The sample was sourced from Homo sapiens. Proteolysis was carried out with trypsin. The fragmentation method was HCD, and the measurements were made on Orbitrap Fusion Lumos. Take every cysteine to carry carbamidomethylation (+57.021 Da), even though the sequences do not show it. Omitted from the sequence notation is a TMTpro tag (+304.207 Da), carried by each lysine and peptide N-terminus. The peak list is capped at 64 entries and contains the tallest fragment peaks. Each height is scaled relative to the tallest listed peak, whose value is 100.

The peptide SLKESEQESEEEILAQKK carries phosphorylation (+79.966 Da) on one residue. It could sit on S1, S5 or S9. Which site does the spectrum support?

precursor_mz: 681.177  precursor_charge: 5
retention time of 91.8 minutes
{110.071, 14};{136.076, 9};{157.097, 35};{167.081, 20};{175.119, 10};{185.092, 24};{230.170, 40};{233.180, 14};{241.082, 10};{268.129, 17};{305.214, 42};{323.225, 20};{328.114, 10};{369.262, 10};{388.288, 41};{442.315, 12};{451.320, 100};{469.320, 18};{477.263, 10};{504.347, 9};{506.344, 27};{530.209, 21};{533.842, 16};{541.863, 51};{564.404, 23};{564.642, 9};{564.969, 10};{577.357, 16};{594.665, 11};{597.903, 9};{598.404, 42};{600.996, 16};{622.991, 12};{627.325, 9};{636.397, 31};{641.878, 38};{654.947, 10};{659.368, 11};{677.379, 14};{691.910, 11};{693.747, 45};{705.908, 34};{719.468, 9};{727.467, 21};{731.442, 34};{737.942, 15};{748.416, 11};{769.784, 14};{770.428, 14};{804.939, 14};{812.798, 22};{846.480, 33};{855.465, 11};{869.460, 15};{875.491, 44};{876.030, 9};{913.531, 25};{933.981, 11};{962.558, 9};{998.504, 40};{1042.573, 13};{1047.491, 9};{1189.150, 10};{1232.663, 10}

S9 is the site: SLKESEQES[Phospho]EEEILAQKK. Ion(s) b5++ at 577.357, b6++ at 641.878 and b7++ at 705.908: match for S9, no match for S5. A modification at S9 accounts for b3++ at 469.320, b6++ at 641.878 and b7++ at 705.908, whereas one at S1 does not.

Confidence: 99%
What each peak is: [(305.214, "whole tag"), (442.315, "y2++"), (451.320, "y1+"), (469.320, "b3++"), (506.344, "y3++"), (533.842, "b4++"), (541.863, "y4++"), (577.357, "b5++"), (598.404, "y5++"), (641.878, "b6++"), (654.947, "y6++"), (705.908, "b7++"), (719.468, "y7++"), (770.428, "b8++"), (804.939, "b9-H3PO4++"), (869.460, "b10-H3PO4++"), (933.981, "b11-H3PO4++"), (998.504, "b12-H3PO4++"), (1047.491, "b12++")]